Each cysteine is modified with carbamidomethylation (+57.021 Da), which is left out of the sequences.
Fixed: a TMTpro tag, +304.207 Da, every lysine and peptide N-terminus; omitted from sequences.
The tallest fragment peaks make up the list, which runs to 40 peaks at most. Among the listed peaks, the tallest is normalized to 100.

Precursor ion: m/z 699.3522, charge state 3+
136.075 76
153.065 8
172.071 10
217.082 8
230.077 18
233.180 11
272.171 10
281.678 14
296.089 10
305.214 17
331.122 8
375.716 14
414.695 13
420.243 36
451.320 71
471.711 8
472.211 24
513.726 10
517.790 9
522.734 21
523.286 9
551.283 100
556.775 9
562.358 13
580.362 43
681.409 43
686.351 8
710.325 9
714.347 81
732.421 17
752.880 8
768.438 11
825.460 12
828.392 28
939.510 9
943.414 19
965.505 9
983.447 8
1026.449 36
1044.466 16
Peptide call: DMYNDTLNGSTEK
Posterior probability: 99%
Formula: C76[13C]14H144N18[15N]4O32S
Monoisotopic mass: 2095.0389 Da
Precursor mass error: -2.0 ppm
Intensity explained: 79%
Backbone bonds with an ion: 12 of 12
From protein: KH domain-containing RNA-binding protein QKI (QKI, Q96PU8)
Organism: Homo sapiens
Marked peaks: 136.075 = Imm-Y; 172.071 = internal NG; 217.082 = internal DT; 230.077 = internal ND; 281.678 = y2-H2O 2+; 305.214 = cleaved tag; 375.716 = y4-H2O 2+; 420.243 = b1; 451.320 = y1; 517.790 = y7-H2O 2+; 523.286 = a2; 551.283 = b2; 562.358 = y2-H2O; 580.362 = y2; 681.409 = y3; 686.351 = a3; 714.347 = b3; 768.438 = y4; 825.460 = y5; 828.392 = b4; 939.510 = y6; 943.414 = b5; 1026.449 = b6-H2O; 1044.466 = b6

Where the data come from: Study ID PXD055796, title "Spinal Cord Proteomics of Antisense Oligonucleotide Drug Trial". The biological material was derived from Homo sapiens. Recorded for this sample: run type: fraction series; material: spinal cord tissue; extract: high-pH reversed-phase peptide fraction; fraction: 58. Digestion was done with trypsin. Mass spectrometer Orbitrap Astral, fragmentation HCD.